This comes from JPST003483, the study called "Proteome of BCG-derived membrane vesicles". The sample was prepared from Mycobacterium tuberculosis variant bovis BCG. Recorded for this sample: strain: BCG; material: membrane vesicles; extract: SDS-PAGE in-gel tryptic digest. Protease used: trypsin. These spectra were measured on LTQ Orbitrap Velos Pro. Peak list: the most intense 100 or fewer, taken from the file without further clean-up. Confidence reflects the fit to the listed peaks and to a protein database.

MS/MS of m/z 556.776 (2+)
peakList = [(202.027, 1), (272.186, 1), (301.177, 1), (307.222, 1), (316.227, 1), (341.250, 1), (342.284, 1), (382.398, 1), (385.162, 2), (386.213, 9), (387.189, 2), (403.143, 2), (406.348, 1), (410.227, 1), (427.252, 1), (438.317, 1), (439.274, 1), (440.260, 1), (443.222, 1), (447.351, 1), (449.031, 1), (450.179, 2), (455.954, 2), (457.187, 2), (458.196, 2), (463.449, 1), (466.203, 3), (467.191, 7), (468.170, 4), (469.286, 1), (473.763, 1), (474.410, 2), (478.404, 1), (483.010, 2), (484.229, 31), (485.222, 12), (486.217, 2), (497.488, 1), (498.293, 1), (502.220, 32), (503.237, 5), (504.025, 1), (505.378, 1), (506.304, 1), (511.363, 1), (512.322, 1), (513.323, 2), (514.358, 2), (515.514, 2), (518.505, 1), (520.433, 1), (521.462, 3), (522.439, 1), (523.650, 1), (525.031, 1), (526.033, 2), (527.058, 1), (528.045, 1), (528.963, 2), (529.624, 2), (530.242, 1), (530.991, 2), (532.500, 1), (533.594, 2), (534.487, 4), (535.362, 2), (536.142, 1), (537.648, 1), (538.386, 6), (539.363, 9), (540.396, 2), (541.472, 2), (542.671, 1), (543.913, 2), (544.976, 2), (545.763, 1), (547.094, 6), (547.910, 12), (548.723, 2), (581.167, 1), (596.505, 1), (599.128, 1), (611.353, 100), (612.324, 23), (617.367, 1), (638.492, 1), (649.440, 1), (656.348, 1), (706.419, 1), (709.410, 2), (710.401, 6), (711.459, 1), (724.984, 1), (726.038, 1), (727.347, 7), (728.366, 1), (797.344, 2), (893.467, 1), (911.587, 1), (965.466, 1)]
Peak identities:
| m/z | ion |
|---|---|
| 386.213 | y(3) +PNR |
| 710.401 | y(7) |
| 403.143 | b(4) |
| 502.220 | b(5) +V |
| 727.347 | b(8) +PGA |
| 893.467 | y(9)-H2O |
| 484.229 | b(5)-H2O |
Match: SNNSVPGAPNR [long shot]